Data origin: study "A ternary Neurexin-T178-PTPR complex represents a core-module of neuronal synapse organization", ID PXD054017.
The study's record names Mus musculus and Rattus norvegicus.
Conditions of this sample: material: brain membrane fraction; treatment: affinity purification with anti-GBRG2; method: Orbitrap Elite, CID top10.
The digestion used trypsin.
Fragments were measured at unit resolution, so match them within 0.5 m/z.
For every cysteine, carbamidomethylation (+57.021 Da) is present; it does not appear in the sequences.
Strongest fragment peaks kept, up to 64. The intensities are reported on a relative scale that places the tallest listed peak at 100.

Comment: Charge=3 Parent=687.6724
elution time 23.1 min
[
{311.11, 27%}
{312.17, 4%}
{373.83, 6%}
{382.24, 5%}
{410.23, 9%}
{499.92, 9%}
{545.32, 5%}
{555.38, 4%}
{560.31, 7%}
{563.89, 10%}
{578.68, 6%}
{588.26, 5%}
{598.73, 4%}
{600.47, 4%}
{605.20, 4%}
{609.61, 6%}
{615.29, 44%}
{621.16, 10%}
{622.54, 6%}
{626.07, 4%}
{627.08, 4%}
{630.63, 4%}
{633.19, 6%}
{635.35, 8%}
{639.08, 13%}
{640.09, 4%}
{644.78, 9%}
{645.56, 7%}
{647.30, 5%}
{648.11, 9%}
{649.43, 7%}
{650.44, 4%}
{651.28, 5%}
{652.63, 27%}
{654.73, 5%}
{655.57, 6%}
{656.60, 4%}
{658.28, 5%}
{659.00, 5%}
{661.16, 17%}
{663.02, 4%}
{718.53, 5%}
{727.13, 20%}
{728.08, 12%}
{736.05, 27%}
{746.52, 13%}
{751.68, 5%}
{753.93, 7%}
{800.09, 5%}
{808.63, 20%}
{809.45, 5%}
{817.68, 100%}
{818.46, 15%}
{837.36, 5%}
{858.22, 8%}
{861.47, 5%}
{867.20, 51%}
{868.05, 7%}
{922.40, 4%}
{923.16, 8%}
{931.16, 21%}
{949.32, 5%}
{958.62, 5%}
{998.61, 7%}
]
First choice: EAQVYQSEKHDADRGLSK
Estimated probability: 99%
Formula: C86H137N27O32 | Precursor mass error: +1.5 ppm | Intensity explained: 54% | Protein match: Centrosomal protein of 170 kDa (Cep170, Q6A065) | Protein's organism: Mus musculus | Precursor neutral mass: 2059.995 Da | Order not shown by the fragments: Q6-E8, A12-D13, R14-K18
Peak annotations: 560.31 is y5, 746.52 is y7, 861.47 is y8, 998.61 is y9, 499.92 is y9^2+, 563.89 is y10^2+, 736.05 is y13^2+, 817.68 is y14^2+, 867.20 is y15^2+, 931.16 is y16^2+, 621.16 is y16^3+, 644.78 is y17^3+, 808.63 is y14-H2O^2+, 615.29 is y16-H2O^3+, 311.11 is b3-H2O, 410.23 is b4-H2O, 858.22 is b15^2+ or y15-H2O^2+